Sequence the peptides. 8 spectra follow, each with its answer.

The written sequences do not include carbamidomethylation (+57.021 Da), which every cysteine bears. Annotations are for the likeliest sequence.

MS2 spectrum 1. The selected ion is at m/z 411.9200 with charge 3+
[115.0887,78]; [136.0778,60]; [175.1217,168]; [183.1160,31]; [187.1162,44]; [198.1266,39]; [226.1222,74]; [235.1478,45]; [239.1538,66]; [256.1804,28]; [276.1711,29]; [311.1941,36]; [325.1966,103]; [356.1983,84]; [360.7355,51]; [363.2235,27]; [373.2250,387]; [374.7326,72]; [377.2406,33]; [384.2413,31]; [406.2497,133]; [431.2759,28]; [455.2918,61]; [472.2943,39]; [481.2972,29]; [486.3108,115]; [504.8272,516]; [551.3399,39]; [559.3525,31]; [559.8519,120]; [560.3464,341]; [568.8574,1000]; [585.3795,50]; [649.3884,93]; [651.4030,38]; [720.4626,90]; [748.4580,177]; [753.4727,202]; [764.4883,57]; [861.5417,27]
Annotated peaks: 175.1217 is y1+, 276.1711 is y2+, 373.2250 is y3+, 187.1162 is y3++, 486.3108 is y4+, 585.3795 is y5+, 753.4727 is y7+, 377.2406 is y7++, 455.2918 is y8++, 504.8272 is y9++, 568.8574 is y10++, 226.1222 is b2+, 481.2972 is b4+, 649.3884 is b6+, 325.1966 is b6++, 748.4580 is b7+, 374.7326 is b7++, 861.5417 is b8+, 431.2759 is b8++, 356.1983 is y3-NH3+, 235.1478 is y4-NH3++, 559.8519 is y10-H2O++, 560.3464 is y10-NH3++, 198.1266 is a2+, 720.4626 is a7+, 406.2497 is precursor-NH3+++, 256.1804 is internal VR, 384.2413 is internal QVR
Assignment: PQVRPAVLPTR (near certain)
Monoisotopic mass: 1232.7353 Da
Residues the ladder does not order: P5-A6

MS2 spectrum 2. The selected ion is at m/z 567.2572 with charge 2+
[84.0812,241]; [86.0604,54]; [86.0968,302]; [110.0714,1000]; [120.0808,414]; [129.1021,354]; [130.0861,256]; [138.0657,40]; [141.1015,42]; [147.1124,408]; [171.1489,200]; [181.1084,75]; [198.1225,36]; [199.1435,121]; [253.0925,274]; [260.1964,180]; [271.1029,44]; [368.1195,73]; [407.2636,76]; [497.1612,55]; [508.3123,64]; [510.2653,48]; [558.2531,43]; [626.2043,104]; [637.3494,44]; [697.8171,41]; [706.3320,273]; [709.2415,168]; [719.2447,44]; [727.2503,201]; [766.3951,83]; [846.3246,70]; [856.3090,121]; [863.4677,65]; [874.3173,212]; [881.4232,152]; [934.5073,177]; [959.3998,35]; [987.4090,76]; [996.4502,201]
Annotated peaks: 147.1124 is y1+, 260.1964 is y2+, 407.2636 is y3+, 508.3123 is y4+, 637.3494 is y5+, 766.3951 is y6+, 881.4232 is y7+, 996.4502 is y8+, 253.0925 is b2+, 368.1195 is b3+, 497.1612 is b4+, 626.2043 is b5+, 727.2503 is b6+, 874.3173 is b7+, 987.4090 is b8+, 129.1021 is y1-H2O+, 130.0861 is y1-NH3+, 709.2415 is b6-H2O+, 856.3090 is b7-H2O+, 846.3246 is a7+, 558.2531 is precursor-H2O++, 84.0812 is imm K-NH3, 86.0968 is imm L/I, 110.0714 is imm H, 120.0808 is imm F
Assignment: HDN(+0.98)EETFLK (near certain)
Monoisotopic mass: 1132.5037 Da
Residues the ladder does not order: none

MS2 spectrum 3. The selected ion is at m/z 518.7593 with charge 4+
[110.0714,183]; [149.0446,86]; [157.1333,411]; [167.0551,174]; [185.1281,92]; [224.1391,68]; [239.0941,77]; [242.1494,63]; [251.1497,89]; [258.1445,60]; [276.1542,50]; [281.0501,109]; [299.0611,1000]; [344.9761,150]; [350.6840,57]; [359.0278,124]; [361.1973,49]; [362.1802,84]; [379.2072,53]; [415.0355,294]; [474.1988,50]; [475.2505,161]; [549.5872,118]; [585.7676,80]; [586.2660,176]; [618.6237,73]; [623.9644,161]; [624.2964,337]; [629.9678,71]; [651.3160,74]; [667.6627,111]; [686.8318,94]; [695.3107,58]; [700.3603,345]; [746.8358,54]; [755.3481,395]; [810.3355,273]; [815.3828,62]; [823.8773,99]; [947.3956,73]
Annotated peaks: 276.1542 is y2+, 475.2505 is y4+, 700.3603 is y6+, 350.6840 is y6++, 815.3828 is y7+, 755.3481 is y13++, 823.8773 is y14++, 549.5872 is y14+++, 629.9678 is y16+++, 667.6627 is y17+++, 185.1281 is b2+, 686.8318 is b12++, 258.1445 is y2-H2O+, 746.8358 is y13-NH3++, 157.1333 is a2+, 379.2072 is internal QLH, 695.3107 is internal PDRNPD, 110.0714 is imm H
Assignment: ALQLHPDRNPDDPQAQEK (very likely)
Monoisotopic mass: 2071.0083 Da
Residues the ladder does not order: Q3-L4, P6-D11, P13-Q14, A15-Q16, E17-K18

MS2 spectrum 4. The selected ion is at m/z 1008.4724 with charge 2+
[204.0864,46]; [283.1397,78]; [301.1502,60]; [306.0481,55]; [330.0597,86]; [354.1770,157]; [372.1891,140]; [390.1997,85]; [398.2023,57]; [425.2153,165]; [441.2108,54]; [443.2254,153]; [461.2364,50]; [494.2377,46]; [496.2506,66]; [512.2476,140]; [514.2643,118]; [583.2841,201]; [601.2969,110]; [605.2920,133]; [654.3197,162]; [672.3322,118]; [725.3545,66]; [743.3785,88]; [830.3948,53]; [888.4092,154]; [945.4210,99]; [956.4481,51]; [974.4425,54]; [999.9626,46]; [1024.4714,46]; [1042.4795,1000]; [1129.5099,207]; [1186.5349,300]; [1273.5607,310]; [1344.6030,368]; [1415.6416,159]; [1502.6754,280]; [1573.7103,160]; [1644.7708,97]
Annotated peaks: 390.1997 is y4+, 461.2364 is y5+, 605.2920 is y7+, 888.4092 is y10+, 945.4210 is y11+, 1042.4795 is y12+, 1129.5099 is y13+, 1186.5349 is y14+, 1273.5607 is y15+, 1344.6030 is y16+, 1415.6416 is y17+, 1502.6754 is y18+, 1573.7103 is y19+, 1644.7708 is y20+, 301.1502 is b4+, 372.1891 is b5+, 443.2254 is b6+, 514.2643 is b7+, 601.2969 is b8+, 672.3322 is b9+, 743.3785 is b10+, 830.3948 is b11+, 974.4425 is b13+, 1024.4714 is y12-H2O+, 283.1397 is b4-H2O+, 354.1770 is b5-H2O+, 425.2153 is b6-H2O+, 496.2506 is b7-H2O+, 583.2841 is b8-H2O+, 654.3197 is b9-H2O+, 725.3545 is b10-H2O+, 956.4481 is b13-H2O+, 999.9626 is precursor-NH3++
Assignment: AASAAAASAASGSPGPGEGSAGGEK (near certain)
Monoisotopic mass: 2014.9192 Da
Residues the ladder does not order: A1-A4, P16-E18, G19-S20, G22-K25

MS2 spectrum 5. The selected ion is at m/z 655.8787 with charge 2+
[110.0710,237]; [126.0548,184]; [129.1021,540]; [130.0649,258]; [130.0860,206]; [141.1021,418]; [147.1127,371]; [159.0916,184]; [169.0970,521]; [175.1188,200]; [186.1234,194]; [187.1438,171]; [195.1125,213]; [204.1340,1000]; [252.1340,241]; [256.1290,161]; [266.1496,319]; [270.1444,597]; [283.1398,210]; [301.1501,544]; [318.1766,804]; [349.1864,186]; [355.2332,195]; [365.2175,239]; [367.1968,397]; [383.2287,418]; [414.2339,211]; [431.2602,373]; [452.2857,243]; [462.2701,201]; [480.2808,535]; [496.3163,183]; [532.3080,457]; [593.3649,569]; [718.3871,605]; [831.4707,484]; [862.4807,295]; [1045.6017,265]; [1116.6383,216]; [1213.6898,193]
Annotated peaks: 147.1127 is y1+, 204.1340 is y2+, 318.1766 is y3+, 431.2602 is y4+, 532.3080 is y5+, 718.3871 is y6+, 831.4707 is y7+, 1045.6017 is y9+, 1116.6383 is y10+, 1213.6898 is y11+, 195.1125 is b2+, 266.1496 is b3+, 367.1968 is b4+, 480.2808 is b5+, 593.3649 is b6+, 129.1021 is y1-H2O+, 130.0860 is y1-NH3+, 186.1234 is y2-H2O+, 301.1501 is y3-NH3+, 414.2339 is y4-NH3+, 349.1864 is b4-H2O+, 462.2701 is b5-H2O+, 862.4807 is b8-H2O+, 452.2857 is a5+, 141.1021 is internal PA-CO, 169.0970 is internal PA, 252.1340 is internal PAT-H2O, 270.1444 is internal PAT, 383.2287 is internal PATI, 159.0916 is imm W
Assignment: PPATIIWTLNGK (near certain)
Monoisotopic mass: 1309.7394 Da
Residues the ladder does not order: none

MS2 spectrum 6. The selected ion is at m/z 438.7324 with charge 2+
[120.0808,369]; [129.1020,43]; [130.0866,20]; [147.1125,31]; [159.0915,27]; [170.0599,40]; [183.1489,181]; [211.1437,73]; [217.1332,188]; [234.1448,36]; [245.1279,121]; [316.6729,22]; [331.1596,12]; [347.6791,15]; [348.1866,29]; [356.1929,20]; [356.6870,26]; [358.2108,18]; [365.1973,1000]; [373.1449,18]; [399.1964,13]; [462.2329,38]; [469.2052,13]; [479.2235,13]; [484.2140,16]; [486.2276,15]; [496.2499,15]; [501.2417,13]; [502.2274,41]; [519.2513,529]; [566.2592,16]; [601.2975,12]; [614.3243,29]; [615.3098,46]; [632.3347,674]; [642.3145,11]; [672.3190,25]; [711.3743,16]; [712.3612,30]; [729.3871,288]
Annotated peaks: 147.1125 is y1+, 234.1448 is y2+, 348.1866 is y3+, 462.2329 is y4+, 519.2513 is y5+, 632.3347 is y6+, 316.6729 is y6++, 729.3871 is y7+, 365.1973 is y7++, 245.1279 is b2+, 358.2108 is b3+, 129.1020 is y1-H2O+, 130.0866 is y1-NH3+, 331.1596 is y3-NH3+, 501.2417 is y5-H2O+, 502.2274 is y5-NH3+, 614.3243 is y6-H2O+, 615.3098 is y6-NH3+, 711.3743 is y7-H2O+, 712.3612 is y7-NH3+, 356.1929 is y7-H2O++, 356.6870 is y7-NH3++, 217.1332 is a2+, 183.1489 is internal PL-CO, 211.1437 is internal PL, 373.1449 is internal GNNS, 399.1964 is internal LGNN, 496.2499 is internal PLGNN, 120.0808 is imm F
Assignment: FPLGNNSK (near certain)
Monoisotopic mass: 875.4501 Da
Residues the ladder does not order: none

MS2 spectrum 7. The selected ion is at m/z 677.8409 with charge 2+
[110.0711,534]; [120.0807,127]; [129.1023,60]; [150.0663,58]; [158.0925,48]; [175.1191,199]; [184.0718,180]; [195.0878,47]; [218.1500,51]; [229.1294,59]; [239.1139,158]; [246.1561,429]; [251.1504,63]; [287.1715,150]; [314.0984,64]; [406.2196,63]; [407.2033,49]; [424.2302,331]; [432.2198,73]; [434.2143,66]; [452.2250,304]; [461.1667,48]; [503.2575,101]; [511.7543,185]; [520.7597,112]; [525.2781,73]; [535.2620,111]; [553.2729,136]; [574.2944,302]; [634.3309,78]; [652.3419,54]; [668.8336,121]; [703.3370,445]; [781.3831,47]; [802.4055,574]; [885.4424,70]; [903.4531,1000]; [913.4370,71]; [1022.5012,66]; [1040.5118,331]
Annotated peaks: 175.1191 is y1+, 246.1561 is y2+, 432.2198 is y4+, 503.2575 is y5+, 574.2944 is y6+, 703.3370 is y7+, 802.4055 is y8+, 903.4531 is y9+, 1040.5118 is y10+, 520.7597 is y10++, 452.2250 is b5+, 553.2729 is b6+, 652.3419 is b7+, 781.3831 is b8+, 158.0925 is y1-NH3+, 229.1294 is y2-NH3+, 885.4424 is y9-H2O+, 1022.5012 is y10-H2O+, 511.7543 is y10-H2O++, 184.0718 is b3-H2O+, 434.2143 is b5-H2O+, 535.2620 is b6-H2O+, 634.3309 is b7-H2O+, 424.2302 is a5+, 525.2781 is a6+, 668.8336 is precursor-H2O++, 239.1139 is internal HT, 251.1504 is internal LH, 110.0711 is imm H
Assignment: GSGLHTVEAAGEAR (near certain)
Monoisotopic mass: 1353.6637 Da
Residues the ladder does not order: G1-L4, G11-E12

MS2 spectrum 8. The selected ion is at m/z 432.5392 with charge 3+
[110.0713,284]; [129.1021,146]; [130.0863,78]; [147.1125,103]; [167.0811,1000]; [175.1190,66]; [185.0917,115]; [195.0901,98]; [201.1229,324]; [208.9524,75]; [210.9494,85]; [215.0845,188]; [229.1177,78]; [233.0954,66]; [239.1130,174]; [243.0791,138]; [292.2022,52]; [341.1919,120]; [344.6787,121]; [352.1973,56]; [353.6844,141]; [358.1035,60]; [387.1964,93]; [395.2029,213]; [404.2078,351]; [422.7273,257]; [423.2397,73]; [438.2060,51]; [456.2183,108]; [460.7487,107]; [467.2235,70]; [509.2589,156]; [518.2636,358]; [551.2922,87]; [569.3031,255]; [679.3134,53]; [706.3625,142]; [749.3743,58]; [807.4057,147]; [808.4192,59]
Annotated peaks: 147.1125 is y1+, 341.1919 is y3+, 456.2183 is y4+, 569.3031 is y5+, 706.3625 is y6+, 353.6844 is y6++, 807.4057 is y7+, 404.2078 is y7++, 460.7487 is y8++, 518.2636 is y9++, 129.1021 is y1-H2O+, 130.0863 is y1-NH3+, 438.2060 is y4-H2O+, 551.2922 is y5-H2O+, 344.6787 is y6-H2O++, 395.2029 is y7-H2O++, 509.2589 is y9-H2O++, 243.0791 is b2-H2O+, 358.1035 is b3-H2O+, 233.0954 is a2+, 201.1229 is internal DI-CO, 229.1177 is internal DI, 239.1130 is internal TH, 352.1973 is internal ITH, 467.2235 is internal DITH, 110.0713 is imm H
Assignment: EMDITHLDGHK (near certain)
Monoisotopic mass: 1294.5976 Da
Residues the ladder does not order: E1-M2, G9-H10

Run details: The sample originates from Homo sapiens. The technique used to fragment the peptides was HCD.